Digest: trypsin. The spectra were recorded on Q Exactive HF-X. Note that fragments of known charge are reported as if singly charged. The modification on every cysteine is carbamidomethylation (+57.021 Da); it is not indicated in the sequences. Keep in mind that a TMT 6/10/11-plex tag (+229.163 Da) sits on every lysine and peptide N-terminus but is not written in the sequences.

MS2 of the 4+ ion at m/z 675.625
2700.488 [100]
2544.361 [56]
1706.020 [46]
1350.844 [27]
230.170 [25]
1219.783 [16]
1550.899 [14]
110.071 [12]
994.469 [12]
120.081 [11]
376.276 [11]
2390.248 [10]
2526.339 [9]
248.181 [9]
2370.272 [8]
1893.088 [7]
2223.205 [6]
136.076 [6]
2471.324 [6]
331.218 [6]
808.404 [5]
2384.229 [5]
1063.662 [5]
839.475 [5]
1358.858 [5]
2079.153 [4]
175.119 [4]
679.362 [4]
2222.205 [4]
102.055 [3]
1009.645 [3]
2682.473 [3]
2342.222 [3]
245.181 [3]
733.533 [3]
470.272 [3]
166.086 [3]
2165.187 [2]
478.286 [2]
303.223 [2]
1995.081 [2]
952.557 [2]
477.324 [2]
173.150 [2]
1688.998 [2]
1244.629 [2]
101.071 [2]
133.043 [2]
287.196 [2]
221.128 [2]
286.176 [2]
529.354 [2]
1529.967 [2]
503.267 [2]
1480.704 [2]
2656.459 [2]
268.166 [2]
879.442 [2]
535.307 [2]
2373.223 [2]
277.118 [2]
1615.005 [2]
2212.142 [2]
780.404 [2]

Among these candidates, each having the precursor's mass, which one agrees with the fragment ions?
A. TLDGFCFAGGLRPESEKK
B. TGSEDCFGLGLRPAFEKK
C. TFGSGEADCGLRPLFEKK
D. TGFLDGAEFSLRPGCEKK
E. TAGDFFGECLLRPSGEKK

C. Matches among the b and y ions: 4 for A, 5 for B, 16 for C, 6 for D and 4 for E.

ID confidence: 99%
Matched peaks: [(102.055, "Imm-E"), (120.081, "Imm-F"), (133.043, "Imm-C(cam)"), (230.170, "intact tag"), (245.181, "y2+++"), (303.223, "a1"), (331.218, "b1"), (376.276, "y1"), (478.286, "b2"), (535.307, "b3"), (679.362, "b5"), (733.533, "y2"), (780.404, "a6"), (808.404, "b6"), (879.442, "b7"), (994.469, "b8"), (1009.645, "y4"), (1219.783, "y6"), (1358.858, "y7-NH3"), (1480.704, "b12"), (1688.998, "y10-NH3"), (1706.020, "y10"), (2165.187, "y15"), (2222.205, "y16"), (2223.205, "y16 13C")]